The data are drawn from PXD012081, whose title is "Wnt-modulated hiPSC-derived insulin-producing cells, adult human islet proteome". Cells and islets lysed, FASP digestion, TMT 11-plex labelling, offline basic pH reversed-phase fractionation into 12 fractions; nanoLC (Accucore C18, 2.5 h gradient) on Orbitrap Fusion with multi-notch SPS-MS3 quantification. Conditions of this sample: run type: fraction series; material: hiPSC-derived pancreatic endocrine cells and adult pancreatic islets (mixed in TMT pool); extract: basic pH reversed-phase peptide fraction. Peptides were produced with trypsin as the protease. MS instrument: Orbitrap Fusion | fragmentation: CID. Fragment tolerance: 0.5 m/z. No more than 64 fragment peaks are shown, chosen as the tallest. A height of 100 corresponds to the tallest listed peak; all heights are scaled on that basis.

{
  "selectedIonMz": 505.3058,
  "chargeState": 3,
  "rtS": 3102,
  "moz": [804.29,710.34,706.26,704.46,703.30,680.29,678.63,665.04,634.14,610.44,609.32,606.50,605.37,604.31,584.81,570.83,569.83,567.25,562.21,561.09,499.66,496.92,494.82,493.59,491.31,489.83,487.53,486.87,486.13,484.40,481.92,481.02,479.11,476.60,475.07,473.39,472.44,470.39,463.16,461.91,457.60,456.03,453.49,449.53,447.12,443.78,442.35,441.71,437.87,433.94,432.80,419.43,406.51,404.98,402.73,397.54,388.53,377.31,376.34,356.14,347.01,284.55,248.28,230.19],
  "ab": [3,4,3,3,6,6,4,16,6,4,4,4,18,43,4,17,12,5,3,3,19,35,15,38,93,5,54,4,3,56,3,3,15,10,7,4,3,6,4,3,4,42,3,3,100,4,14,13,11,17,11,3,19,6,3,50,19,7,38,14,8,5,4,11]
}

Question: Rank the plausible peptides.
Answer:
1) [TMT6plex]-EHLTTVLDK[TMT6plex], probability 99%

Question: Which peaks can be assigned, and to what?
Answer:
ion	m/z
y2+	491.31
y3+	604.31
b6++	456.03
y1+	376.34
p-H2O+++	499.66
b5++	406.51
y3+ isotope	605.37
b4++	356.14
y1+ isotope	377.31
b4+	710.34
b3+	609.32
y5++	402.73

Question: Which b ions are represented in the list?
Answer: b3, b4, b5 and b6.

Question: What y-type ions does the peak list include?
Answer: y1, y2, y3 and y5.